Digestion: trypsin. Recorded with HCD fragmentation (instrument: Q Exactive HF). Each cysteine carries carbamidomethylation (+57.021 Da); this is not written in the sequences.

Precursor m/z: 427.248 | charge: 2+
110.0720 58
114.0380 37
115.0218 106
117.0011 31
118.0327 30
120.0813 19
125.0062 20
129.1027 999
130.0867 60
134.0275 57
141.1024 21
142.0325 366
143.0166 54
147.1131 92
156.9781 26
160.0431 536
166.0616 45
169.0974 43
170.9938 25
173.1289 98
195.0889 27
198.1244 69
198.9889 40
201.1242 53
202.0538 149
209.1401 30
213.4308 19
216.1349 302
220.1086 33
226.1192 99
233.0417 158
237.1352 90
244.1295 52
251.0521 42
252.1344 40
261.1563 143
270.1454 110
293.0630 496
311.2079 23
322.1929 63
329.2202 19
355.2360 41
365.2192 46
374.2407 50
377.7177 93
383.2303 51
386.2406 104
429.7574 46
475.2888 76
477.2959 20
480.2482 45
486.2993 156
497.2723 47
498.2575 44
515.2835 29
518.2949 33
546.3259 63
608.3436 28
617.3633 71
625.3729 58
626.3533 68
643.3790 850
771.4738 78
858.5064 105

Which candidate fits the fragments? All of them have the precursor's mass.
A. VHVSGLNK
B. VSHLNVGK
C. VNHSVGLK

A, which is VHVSGLNK. Matched b and y fragment ions: 8 for A, 2 for B and 2 for C.

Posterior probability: 0.99
Assignments: immonium H (110.07), y1-H2O (129.10), y1-NH3 (130.09), y1 (147.11), a2 (209.14), y4++ (216.13), b2 (237.14), y2-NH3 (244.13), y2 (261.16), y3 (374.24), y7++ (377.72), y5 (518.29), y6 (617.36)